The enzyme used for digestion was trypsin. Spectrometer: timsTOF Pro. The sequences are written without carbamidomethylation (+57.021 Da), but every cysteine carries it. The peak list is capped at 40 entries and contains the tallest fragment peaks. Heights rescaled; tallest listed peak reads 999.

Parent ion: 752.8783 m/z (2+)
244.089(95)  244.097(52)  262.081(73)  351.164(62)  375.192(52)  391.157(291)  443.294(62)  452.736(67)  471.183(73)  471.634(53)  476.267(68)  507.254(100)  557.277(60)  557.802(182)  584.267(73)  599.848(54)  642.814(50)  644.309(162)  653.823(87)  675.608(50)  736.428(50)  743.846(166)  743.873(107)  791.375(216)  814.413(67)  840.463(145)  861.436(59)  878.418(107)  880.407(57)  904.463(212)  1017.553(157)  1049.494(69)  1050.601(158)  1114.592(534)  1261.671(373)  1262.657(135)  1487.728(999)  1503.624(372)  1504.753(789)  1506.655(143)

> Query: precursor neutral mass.
1503.742 Da = 2 × (m/z − 1.00728).

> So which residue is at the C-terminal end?
K, lysine.

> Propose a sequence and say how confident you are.
QDFPIIFHGVM[+15.9949]GK - 0.99

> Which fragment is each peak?
244.09 is b2; 351.16 is y3; 391.16 is b3; 452.74 is y8^2+; 471.18 is b4-17; 507.25 is y5; 557.80 is y10^2+; 584.27 is b5-17; 642.81 is b11-17^2+; 644.31 is y6; 743.87 is p-18^2+; 791.38 is y7; 840.46 is y8-64; 861.44 is b7; 904.46 is y8; 1017.55 is y9; 1050.60 is y10-64; 1114.59 is y10; 1261.67 is y11; 1504.75 is p

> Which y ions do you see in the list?
y3, y5, y6, y7, y8, y9, y10 and y11.

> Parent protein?
Putative helicase MOV-10 (MOV10, Q0V8H6), residues 772 to 784.

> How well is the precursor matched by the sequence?
Calc. m/z 752.8845, error -8.2 ppm.